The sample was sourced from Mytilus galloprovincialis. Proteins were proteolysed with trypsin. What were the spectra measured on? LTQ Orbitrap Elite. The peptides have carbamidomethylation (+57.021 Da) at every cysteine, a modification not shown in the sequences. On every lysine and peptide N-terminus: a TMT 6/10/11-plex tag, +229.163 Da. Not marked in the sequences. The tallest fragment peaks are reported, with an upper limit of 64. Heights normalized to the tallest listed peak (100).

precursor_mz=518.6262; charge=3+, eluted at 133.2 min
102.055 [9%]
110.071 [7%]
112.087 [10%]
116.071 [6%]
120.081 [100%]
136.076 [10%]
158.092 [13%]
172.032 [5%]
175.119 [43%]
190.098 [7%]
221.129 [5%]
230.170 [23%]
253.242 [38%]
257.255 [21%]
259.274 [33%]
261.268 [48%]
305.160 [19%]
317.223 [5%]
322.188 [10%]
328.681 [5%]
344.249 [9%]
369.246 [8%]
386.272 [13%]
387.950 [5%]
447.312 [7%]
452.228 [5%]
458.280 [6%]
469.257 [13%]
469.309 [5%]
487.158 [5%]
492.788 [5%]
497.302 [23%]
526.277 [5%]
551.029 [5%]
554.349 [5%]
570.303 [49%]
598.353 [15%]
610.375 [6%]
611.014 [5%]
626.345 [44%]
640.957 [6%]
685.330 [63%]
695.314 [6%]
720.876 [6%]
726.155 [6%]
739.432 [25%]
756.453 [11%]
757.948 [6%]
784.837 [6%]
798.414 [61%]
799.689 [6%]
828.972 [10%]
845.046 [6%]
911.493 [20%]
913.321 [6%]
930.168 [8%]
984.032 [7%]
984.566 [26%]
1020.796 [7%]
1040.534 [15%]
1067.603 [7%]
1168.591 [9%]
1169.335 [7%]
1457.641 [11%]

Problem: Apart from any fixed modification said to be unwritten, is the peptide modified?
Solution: No, nothing to report.

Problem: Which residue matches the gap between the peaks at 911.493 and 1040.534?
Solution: The separation is 129.041, consistent with glutamate (E) at residue mass 129.043.

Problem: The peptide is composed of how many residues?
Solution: 10 residues long.

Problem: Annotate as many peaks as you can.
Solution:
175.119,y1 +R
322.188,y2 +F
469.257,y3 +F
570.303,y4 +T
685.330,y5 +D
798.414,y6 +L
911.493,y7 +L
1040.534,y8 +E
1168.591,y9 +Q
386.272,b1 +R
756.453,b4 +QEL
984.566,b6 +LD
492.788,b6++
158.092,y1-NH3
305.160,y2-NH3
452.228,y3-NH3
497.302,b2-NH3
626.345,b3-NH3
739.432,b4-NH3
1067.603,b7-H2O
102.055,E immonium
112.087,R-NH3 immonium
120.081,F immonium
230.170,tag ion

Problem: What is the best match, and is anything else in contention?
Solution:
1) RQELLDTFFR - very strong, 99%

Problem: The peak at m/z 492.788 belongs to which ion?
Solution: m/z 492.788: b6++, the first 6 residues (RQELLD), charge 2+.

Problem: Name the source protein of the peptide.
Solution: NAD(P)H oxidase (H2O2-forming) (MGAL_10B090349, A0A8B6GX76), residues 813 to 822.